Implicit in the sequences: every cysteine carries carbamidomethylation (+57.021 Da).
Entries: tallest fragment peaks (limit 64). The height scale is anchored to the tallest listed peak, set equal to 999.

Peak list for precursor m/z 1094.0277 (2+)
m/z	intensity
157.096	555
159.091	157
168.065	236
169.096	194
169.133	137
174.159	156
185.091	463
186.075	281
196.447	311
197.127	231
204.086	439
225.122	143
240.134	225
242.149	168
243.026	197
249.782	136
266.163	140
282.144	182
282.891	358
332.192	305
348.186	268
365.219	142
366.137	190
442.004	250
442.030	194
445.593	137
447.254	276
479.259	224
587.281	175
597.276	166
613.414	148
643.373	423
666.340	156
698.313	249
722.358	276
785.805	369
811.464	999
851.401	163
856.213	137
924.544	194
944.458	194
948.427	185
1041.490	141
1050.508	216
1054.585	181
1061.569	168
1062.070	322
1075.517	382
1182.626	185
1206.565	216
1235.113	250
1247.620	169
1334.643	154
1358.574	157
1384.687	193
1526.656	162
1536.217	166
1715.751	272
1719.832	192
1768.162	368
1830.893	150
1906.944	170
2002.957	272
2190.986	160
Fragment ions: 348.186 = y3, 447.254 = y4, 643.373 = y6, 811.464 = y8, 924.544 = y9, 1182.626 = y11, 1384.687 = y13, 1719.832 = y16, 2002.957 = y19, 1050.508 = y20^2, 185.091 = b2, 282.144 = b3, 1041.490 = y20-H2O^2, 698.313 = b7-H2O, 1358.574 = b13-H2O, 1526.656 = b15-H2O, 157.096 = a2, 365.219 = int. PAPV
Peptide candidates:
#1 SPPADTFSSDEELPAPVVSNK (0.99)
Elemental formula: C95H147N23O36; Theoretical neutral mass: 2186.0379 Da; Precursor error: +1.3 ppm; Source protein: Thymopoietin b (TMPO, A0A671VAU6); Residues: 53-73; Neutral mass: 2186.041 Da

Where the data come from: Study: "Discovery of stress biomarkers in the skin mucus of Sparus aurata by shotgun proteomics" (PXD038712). Derived from Sparus aurata. Sample conditions: material: skin mucus; treatment: hypoxia. The peptides come from proteins digested with trypsin. Measurements were performed with Q Exactive as the instrument.